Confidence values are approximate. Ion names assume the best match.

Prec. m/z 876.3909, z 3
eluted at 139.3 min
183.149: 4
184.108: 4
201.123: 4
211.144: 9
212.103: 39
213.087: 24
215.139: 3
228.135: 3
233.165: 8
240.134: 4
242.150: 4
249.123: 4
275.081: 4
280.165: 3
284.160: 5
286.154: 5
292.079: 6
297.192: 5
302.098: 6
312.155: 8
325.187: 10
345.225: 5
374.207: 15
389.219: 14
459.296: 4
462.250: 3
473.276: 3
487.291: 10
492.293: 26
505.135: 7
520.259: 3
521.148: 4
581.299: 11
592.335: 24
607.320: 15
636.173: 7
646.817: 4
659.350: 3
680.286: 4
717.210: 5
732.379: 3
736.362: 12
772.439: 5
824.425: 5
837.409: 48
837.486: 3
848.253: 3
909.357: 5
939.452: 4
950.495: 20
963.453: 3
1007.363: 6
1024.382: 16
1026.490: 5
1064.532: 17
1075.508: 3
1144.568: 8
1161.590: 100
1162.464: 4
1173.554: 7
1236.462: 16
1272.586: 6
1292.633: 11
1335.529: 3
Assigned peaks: internal-PN-CO = 184.108; internal-PN = 212.103; internal-DP = 213.087; internal-IT = 215.139; internal-NI = 228.135; a2 = 233.165; internal-LQ = 242.150; internal-C[+57.0215]N = 275.081; internal-MC[+57.0215] = 292.079; internal-PDV = 312.155; internal-PNI = 325.187; y3 = 345.225; b3 = 389.219; y4 = 492.293; internal-C[+57.0215]NDD = 505.135; b4 = 520.259; internal-MC[+57.0215]ND = 521.148; y10^2 = 581.299; y5 = 607.320; y11^2 = 646.817; b5 = 680.286; y6 = 736.362; y7 = 837.409; b7 = 909.357; y8 = 950.495; b8-NH3 = 1007.363; b8 = 1024.382; y9 = 1064.532; y10-NH3 = 1144.568; y10 = 1161.590; b10 = 1236.462; y11 = 1292.633; b11 = 1335.529
Candidate: FLQMC[+57.0215]NDDPDVMPNITEDFAVR (0.99)
Mods: carbamidomethylation on C5; Formula: C112H171N29O38S3; Share of listed intensity explained: 73%; Bond coverage: 15 of 21; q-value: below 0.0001; Observed mass: 2626.151 Da; Stretches of unproven order: F1-Q3, N6-D7, P9-D10, A20-R22

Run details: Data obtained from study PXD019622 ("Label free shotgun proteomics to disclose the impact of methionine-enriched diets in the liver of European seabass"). The sample was sourced from Dicentrarchus labrax. Proteins were cut into peptides with trypsin. MS/MS acquired on Q Exactive.